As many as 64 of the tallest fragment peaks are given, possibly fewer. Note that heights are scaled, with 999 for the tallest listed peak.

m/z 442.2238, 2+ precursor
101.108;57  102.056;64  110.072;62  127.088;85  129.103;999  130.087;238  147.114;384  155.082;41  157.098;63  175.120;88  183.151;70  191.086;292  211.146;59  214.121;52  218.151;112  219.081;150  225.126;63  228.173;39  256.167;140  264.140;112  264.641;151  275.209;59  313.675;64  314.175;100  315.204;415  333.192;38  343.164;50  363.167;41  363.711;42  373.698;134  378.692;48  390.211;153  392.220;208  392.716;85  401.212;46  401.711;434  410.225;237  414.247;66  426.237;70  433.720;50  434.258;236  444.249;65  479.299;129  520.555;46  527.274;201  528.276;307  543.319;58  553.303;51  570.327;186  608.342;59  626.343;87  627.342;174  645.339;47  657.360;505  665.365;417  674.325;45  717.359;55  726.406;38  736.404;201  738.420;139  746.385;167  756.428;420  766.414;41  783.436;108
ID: M[+15.9949]AGEGFKK (99%)
Mods: oxidation on M1 | Monoisotopic mass: 882.4269 Da | Intensity explained: 36% | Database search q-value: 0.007 | Protein match: 3-methyl-2-oxobutanoate hydroxymethyltransferase (panB, A0A8S0VW86) | Location: 289-296 | Protein's organism: Acididesulfobacillus acetoxydans | Precursor neutral mass: 882.433 Da | Order taken from the database: G5-F6
Fragment ions: 147.11 -> y1, 275.21 -> y2, 479.30 -> y4, 608.34 -> y5, 665.37 -> y6, 736.40 -> y7, 219.08 -> b2, 129.10 -> y1-H2O, 130.09 -> y1-NH3, 155.08 -> b2-CH4SO, 191.09 -> a2, 410.23 -> parent-CH4SO²⁺, 333.19 -> internal-GFK, 101.11 -> immonium K, 102.06 -> immonium E
Looks chimeric with: VGVVHSGAR, 2+, precursor 441.25. Ions: 157.10 -> b2, 175.12 -> y1, 256.17 -> b3, 390.21 -> y4, 527.27 -> y5, 626.34 -> y6

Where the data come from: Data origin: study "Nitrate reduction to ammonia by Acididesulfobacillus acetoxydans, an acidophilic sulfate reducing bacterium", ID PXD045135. Sample organism: Acididesulfobacillus acetoxydans. Recorded for this sample: strain: DSM 29876; material: cells; medium: anoxic basal medium with glycerol and yeast extract; time: mid-exponential phase; treatment: sulfate as electron acceptor (20 mM sulfate). The peptides result from digestion with trypsin. The measurements used Orbitrap Exploris 480 as the mass spectrometer and HCD for fragmentation.